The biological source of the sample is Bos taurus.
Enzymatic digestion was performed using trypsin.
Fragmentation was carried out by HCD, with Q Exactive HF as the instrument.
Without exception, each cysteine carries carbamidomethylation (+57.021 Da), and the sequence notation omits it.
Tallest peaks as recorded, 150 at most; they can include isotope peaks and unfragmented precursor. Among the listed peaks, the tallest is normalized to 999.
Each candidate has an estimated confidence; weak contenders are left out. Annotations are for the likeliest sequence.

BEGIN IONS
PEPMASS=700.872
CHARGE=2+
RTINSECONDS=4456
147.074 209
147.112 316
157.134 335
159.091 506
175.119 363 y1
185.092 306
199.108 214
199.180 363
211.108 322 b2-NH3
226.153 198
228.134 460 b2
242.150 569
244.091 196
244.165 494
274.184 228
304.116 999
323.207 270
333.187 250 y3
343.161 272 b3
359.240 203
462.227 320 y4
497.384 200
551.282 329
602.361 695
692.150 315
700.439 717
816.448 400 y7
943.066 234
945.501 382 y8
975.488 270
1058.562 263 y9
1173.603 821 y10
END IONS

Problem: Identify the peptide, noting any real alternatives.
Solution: VQDLEQLIESAR
Probability: 99%
Competing matches: -

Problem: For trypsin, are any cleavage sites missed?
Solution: No site was missed.

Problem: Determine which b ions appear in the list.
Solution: b2 and b3.

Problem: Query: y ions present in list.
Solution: y1, y3, y4, y7, y8, y9 and y10.

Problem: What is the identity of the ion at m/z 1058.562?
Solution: The peak at m/z 1058.562 is the ion y9, which here means the last 9 residues (LEQLIESAR), charge 1+.